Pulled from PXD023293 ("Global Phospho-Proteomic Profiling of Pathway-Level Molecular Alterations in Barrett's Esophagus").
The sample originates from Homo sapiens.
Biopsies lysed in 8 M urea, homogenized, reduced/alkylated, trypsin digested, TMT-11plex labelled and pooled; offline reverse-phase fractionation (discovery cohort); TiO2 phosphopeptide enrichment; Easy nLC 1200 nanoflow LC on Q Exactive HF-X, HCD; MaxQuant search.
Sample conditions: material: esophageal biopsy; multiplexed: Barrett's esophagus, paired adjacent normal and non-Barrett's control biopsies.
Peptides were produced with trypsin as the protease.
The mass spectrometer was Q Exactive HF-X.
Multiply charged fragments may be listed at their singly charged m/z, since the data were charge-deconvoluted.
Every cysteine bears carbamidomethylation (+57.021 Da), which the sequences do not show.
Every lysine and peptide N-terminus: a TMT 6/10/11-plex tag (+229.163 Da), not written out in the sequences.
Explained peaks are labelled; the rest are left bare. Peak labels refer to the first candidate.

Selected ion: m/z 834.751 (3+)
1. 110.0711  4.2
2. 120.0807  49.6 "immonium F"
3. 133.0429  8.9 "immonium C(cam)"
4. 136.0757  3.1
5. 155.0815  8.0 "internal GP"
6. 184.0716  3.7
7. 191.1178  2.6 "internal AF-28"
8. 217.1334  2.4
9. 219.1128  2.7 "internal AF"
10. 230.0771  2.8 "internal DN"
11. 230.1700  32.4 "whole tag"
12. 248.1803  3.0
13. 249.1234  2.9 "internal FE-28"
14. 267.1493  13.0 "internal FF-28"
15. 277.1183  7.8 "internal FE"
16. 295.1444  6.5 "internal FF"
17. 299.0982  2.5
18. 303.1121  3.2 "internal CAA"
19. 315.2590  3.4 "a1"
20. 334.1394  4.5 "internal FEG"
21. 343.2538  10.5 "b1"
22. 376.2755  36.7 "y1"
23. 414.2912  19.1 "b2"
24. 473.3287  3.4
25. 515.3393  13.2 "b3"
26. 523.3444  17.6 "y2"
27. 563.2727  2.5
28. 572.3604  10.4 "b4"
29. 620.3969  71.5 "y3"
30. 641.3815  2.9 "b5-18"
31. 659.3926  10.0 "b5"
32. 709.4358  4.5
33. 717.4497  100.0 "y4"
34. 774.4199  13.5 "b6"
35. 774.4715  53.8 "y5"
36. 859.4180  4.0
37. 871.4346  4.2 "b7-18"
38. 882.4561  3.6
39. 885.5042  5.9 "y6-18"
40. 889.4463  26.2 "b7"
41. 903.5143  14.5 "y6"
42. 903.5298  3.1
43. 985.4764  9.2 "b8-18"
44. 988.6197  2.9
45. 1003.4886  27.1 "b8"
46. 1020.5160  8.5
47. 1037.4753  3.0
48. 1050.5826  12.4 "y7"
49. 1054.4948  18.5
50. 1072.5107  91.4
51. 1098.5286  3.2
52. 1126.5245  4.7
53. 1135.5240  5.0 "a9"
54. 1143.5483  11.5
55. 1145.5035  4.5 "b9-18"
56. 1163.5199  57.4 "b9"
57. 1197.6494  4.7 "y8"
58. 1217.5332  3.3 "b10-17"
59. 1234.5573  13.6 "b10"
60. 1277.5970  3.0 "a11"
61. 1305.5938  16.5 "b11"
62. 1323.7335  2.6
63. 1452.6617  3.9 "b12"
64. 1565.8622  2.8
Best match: LATGSDDNCAAFFEGPPFK, probability 99%
Formula: C107[13C]8H170N24[15N]2O34S
Monoisotopic mass: 2501.2303 Da
Intensity explained: 79%
Protein: WD repeat-containing protein 1 (WDR1, O75083)
Location: 162-180
Neutral mass: 2501.231 Da